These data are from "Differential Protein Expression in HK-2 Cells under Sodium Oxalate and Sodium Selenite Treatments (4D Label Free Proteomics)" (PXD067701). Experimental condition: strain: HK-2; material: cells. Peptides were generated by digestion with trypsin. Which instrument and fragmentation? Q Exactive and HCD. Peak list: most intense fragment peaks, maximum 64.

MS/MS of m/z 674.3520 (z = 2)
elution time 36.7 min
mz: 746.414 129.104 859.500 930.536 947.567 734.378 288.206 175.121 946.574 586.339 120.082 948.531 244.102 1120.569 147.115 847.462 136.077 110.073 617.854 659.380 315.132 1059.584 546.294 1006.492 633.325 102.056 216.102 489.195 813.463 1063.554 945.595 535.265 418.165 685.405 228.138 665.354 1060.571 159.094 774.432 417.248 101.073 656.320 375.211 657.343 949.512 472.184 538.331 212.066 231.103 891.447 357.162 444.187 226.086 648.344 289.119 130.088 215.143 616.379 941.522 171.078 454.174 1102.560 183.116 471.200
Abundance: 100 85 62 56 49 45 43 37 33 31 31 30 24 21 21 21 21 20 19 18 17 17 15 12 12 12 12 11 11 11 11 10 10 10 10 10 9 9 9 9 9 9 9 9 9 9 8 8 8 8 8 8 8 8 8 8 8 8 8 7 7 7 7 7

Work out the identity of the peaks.
* 102.056 = Imm-E
* 175.121 = y1
* 288.206 = y2
* 289.119 = b3
* 315.132 = int NEA
* 417.248 = y3
* 418.165 = b4
* 489.195 = b5
* 546.294 = y4
* 659.380 = y5
* 746.414 = y6
* 859.500 = y7
* 930.536 = y8
* 1059.584 = y9

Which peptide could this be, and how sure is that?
{"SSNEAISLEEIR": "99%"}

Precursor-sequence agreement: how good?
From the calculated m/z, 674.3412, an error of +16.1 ppm follows.

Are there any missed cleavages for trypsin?
The peptide contains none.

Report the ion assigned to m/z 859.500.
The m/z 859.500 peak is y7, meaning the last 7 residues (ISLEEIR), charge 1+.